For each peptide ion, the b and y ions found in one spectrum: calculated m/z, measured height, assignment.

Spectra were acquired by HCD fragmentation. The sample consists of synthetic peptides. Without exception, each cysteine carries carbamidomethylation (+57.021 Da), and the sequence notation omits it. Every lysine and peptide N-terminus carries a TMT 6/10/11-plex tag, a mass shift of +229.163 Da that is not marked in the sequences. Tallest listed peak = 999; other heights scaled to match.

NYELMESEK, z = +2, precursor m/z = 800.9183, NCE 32
344.213, 659 (b(1));
376.276, 669 (y(1));
505.318, 200 (y(2));
507.276, 340 (b(2));
592.350, 679 (y(3));
636.319, 999 (b(3));
721.393, 450 (y(4));
749.403, 599 (b(4));
852.433, 569 (y(5));
880.444, 360 (b(5));
965.518, 549 (y(6));
1009.486, 430 (b(6));
1094.560, 330 (y(7));
1096.518, 180 (b(7));
1225.561, 200 (b(8));
1257.623, 400 (y(8))

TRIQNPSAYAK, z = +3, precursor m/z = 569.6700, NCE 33
376.276, 666 (y(1));
421.756, 666 (b(5)++);
447.313, 999 (y(2));
470.282, 333 (b(6)++);
513.798, 666 (b(7)++);
549.317, 666 (b(8)++);
610.376, 999 (y(3));
630.849, 333 (b(9)++);
681.413, 666 (y(4));
768.445, 333 (y(5));
865.498, 333 (y(6))

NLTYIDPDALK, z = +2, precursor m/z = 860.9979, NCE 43
344.213, 999 (b(1));
376.276, 569 (y(1));
457.297, 450 (b(2));
489.360, 160 (y(2));
558.345, 509 (b(3));
560.397, 470 (y(3));
675.424, 60 (y(4));
721.408, 230 (b(4));
772.477, 480 (y(5));
834.492, 70 (b(5));
887.504, 50 (y(6));
949.519, 230 (b(6));
1000.588, 20 (y(7));
1161.599, 30 (b(8));
1163.651, 10 (y(8))

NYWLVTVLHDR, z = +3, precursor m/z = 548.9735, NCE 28
175.119, 150 (y(1));
214.106, 60 (y(3)++);
270.648, 110 (y(4)++);
290.146, 80 (y(2));
320.182, 100 (y(5)++);
344.213, 30 (b(1));
370.706, 250 (y(6)++);
420.240, 150 (y(7)++);
427.205, 320 (y(3));
476.782, 30 (y(8)++);
507.276, 230 (b(2));
540.289, 629 (y(4));
639.357, 340 (y(5));
678.387, 40 (b(9)++);
693.356, 599 (b(3));
735.901, 50 (b(10)++);
740.405, 999 (y(6));
806.440, 909 (b(4));
839.473, 380 (y(7));
905.508, 210 (b(5));
952.557, 70 (y(8));
1006.556, 70 (b(6))